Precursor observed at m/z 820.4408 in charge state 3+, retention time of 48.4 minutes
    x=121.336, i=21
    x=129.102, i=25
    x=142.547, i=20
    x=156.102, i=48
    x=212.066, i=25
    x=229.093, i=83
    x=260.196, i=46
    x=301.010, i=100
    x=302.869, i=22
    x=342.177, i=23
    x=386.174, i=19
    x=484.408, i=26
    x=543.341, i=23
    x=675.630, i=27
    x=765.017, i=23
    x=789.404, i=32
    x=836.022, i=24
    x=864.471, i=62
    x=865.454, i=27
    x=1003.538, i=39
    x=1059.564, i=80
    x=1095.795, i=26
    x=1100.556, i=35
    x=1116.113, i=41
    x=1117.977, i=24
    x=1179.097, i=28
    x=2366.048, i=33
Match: NNINYLGEHLLK(+72.02)LHQQPDIK (outside chance)
Neutral mass: 2458.301 Da
Identified fragments: 260.196 is y2 | 865.454 is y7 | 864.471 is y14^2 | 1059.564 is y17^2 | 1116.113 is y18^2 | 229.093 is b2 | 342.177 is b3 | 1100.556 is b18^2 | 129.102 is y1-H2O | 212.066 is b2-NH3

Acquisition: The origin of the sample is Frankliniella sp. BIOUG14947-G11. Recorded for this sample: material: whole insect; extract: anti-lactyllysine immunoaffinity enrichment. Proteins were subjected to digestion with trypsin. MS/MS on Q Exactive HF, fragmentation by HCD.